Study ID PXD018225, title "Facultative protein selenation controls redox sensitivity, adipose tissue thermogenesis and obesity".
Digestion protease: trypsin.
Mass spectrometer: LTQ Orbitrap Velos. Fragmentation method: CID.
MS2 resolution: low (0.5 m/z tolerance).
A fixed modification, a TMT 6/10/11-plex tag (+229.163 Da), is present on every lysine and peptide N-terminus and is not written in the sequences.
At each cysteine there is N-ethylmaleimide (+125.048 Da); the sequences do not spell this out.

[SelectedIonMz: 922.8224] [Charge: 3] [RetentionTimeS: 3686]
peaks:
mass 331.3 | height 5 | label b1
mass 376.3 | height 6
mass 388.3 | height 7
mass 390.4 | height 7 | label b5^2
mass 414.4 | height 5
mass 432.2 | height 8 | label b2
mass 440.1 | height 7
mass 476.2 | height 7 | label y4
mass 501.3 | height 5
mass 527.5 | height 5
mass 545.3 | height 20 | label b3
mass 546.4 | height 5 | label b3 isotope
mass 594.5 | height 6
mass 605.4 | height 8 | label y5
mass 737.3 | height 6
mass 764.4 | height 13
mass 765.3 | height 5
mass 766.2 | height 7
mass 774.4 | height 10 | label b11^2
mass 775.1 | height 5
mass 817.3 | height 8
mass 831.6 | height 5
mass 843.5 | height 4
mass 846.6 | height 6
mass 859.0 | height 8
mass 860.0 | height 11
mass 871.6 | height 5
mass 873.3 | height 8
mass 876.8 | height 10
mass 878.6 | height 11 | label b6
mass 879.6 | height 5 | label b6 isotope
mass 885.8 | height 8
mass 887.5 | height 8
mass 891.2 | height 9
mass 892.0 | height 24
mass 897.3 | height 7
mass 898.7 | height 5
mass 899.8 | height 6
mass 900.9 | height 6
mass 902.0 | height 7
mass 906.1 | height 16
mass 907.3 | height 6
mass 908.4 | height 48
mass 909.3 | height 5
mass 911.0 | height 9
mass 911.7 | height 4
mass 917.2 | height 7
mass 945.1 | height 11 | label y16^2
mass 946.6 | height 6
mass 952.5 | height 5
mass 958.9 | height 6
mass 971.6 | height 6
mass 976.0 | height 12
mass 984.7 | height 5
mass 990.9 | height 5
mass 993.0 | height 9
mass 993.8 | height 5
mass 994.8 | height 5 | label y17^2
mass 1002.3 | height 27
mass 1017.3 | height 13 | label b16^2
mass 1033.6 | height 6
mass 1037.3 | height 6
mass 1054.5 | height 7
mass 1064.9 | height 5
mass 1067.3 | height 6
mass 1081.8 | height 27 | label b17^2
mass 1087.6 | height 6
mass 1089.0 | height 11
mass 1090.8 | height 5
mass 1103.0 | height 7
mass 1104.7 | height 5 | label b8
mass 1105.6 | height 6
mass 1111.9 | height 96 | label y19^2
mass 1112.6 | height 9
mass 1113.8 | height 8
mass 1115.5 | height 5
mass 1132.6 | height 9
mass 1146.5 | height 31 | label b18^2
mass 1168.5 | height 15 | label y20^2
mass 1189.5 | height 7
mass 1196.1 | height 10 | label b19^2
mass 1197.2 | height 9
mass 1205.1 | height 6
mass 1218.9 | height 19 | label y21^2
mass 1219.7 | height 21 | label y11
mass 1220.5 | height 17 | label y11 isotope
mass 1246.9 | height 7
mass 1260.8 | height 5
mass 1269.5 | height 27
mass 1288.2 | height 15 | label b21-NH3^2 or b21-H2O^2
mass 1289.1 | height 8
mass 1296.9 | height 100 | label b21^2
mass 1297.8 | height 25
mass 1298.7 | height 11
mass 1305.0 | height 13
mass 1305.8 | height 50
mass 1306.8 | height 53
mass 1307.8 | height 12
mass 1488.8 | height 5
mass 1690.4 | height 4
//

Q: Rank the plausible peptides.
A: {"TTIPHVLLTWRPAGMEEEVSDR": "99%"}

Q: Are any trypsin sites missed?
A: None.